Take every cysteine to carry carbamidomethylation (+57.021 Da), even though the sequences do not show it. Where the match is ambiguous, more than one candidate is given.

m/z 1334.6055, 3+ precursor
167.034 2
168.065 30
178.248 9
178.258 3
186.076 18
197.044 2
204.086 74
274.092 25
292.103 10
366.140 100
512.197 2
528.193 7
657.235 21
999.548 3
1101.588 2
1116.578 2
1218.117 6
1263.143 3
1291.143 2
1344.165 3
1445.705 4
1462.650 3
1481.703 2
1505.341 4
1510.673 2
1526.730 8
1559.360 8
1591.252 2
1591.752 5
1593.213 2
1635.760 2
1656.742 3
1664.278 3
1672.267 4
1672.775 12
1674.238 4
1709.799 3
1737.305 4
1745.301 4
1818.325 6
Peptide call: unidentified

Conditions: The sample was sourced from Homo sapiens. Sample conditions: material: blood plasma IgG; clinical group: healthy control. Digestion of the proteins employed trypsin. Fragmentation was carried out by HCD, with Orbitrap Fusion Lumos as the instrument.